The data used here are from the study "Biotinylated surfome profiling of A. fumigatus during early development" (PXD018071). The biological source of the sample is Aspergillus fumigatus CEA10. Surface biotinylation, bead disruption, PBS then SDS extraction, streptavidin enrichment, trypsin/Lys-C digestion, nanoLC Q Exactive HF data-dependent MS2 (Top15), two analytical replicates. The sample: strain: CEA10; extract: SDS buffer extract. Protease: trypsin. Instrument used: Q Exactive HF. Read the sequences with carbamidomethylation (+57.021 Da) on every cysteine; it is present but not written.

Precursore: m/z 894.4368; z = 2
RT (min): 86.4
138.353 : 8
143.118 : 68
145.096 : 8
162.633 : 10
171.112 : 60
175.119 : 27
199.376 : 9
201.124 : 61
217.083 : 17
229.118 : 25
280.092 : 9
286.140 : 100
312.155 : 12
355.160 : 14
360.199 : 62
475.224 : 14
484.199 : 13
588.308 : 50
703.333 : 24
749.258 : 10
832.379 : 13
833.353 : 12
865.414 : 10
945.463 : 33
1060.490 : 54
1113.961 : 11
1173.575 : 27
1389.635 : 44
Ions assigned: 143.118 -> a2; 171.112 -> b2; 175.119 -> y1; 201.124 -> int. IS; 217.083 -> int. SE; 229.118 -> int. ID; 286.140 -> b3; 360.199 -> y3; 475.224 -> y4; 588.308 -> y5; 703.333 -> y6; 832.379 -> y7; 945.463 -> y8; 1060.490 -> y9; 1173.575 -> y10; 1389.635 -> y12
Top hit: GIDISEIDLEDLDANR
Match confidence: very high
Mods: none
Molecular formula: C74H122N20O31
Theoretical neutral mass: 1786.8585 Da
Mass error: +0.3 ppm
Explained intensity: 84%
Cleavages seen: 12 of 15
From protein: Eukaryotic translation initiation factor 3 subunit A (tif32, Q4WJQ1)
Protein positions: 685-700
Organism: Aspergillus fumigatus
Residues the ladder does not order: G1-I2, S5-E6, A14-N15